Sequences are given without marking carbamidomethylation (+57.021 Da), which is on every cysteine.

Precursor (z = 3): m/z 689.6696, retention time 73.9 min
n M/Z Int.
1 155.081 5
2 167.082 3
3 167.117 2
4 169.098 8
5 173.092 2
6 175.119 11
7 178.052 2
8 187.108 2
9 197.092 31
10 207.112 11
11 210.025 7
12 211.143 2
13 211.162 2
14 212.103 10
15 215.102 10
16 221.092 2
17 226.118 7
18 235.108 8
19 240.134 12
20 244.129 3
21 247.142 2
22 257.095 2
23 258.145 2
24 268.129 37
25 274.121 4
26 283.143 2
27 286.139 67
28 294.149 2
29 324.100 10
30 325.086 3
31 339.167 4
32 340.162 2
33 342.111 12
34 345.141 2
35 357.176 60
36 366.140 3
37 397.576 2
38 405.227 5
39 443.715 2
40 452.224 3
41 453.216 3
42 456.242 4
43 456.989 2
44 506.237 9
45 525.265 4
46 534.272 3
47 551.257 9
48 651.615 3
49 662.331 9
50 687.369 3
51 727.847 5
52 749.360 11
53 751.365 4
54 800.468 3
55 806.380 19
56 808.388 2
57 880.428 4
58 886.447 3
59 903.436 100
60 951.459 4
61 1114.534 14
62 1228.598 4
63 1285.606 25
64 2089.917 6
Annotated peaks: [(155.081, "int GP"), (169.098, "int AP"), (173.092, "int TA"), (175.119, "y1"), (187.108, "a2"), (197.092, "b2-18"), (212.103, "int PN"), (215.102, "b2"), (226.118, "int PAG"), (240.134, "int APA"), (244.129, "int TAA"), (258.145, "a3"), (268.129, "b3-18"), (286.139, "b3"), (294.149, "y5-18(2+)"), (339.167, "b4-18"), (340.162, "int PAGGG"), (345.141, "int SGAE"), (357.176, "b4"), (405.227, "y3"), (452.224, "y9(2+)"), (456.242, "b5"), (525.265, "b6-18"), (534.272, "y4"), (662.331, "y6"), (749.360, "y7"), (806.380, "y8"), (903.436, "y9"), (1114.534, "y11"), (1285.606, "y14")]
Likeliest peptide: (+42.01)-ATAAVSAPAGGGPNPGSGAEMVR 0.99
Mods: acetylation on the N-terminus | Elemental formula: C85H139N27O31S | Intensity explained: 77% | Backbone bonds with an ion: 13 of 22 | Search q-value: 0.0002 | Observed mass: 2065.987 Da | Residues the ladder does not order: A1-T2, S6-A9, P13-N14, G18-A19, M21-V22

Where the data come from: Recorded for this sample: organism: Carassius carassius. enzyme=trypsin. Measurements were performed with Q Exactive as the instrument.